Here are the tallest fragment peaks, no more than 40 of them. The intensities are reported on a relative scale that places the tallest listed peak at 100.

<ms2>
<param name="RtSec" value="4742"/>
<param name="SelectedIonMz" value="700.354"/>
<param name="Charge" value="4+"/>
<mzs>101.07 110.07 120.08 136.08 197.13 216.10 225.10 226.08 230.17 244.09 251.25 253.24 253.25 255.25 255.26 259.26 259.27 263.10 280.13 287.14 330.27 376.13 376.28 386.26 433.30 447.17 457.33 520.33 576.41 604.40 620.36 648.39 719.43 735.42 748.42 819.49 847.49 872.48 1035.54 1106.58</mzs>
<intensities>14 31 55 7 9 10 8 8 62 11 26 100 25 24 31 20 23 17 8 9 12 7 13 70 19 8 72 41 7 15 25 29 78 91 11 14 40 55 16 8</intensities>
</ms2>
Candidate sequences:
1) VK(+229.16)FDQIDNQC(+57.02)TNAYHSQSGK(+229.16), 99%
Calculated mass: 2797.3859 Da; Share of listed intensity explained: 69%; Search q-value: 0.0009; From protein: Uncharacterized protein (MGAL_10B060635, A0A8B6GB76); Position in protein: 252-271; Protein's organism: Mytilus galloprovincialis
Annotation: 735.42 y5 | 719.43 b4 | 457.33 b2 | 230.17 tag ion | 872.48 y6 | 120.08 Imm-F | 520.33 y3 | 847.49 b5 | 110.07 Imm-H | 648.39 y4 | 620.36 internal-K(+229.16)FD | 433.30 y2 | 263.10 internal-FD | 1035.54 y7 | 604.40 b3 | 101.07 Imm-Q | 819.49 a5 | 376.28 y1 | 244.09 internal-DQ | 748.42 internal-K(+229.16)FDQ | 216.10 internal-TN | 287.14 internal-TNA | 447.17 internal-C(+57.02)TNA | 225.10 internal-HS | 1106.58 y8 | 376.13 internal-C(+57.02)TN | 136.08 Imm-Y | 576.41 a3

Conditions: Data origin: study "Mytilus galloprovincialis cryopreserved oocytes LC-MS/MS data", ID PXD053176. Organism of origin: Mytilus galloprovincialis. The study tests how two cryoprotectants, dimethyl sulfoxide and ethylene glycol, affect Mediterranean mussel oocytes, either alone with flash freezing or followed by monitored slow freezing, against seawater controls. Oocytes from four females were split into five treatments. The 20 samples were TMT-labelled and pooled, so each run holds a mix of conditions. Sample details: material: oocytes; multiplexed conditions: seawater control, DMSO 1.5 M, ethylene glycol 1.5 M, each cryoprotectant with flash freezing or monitored slow freezing; fraction: 6. The protease used was trypsin. Recorded on LTQ Orbitrap Elite.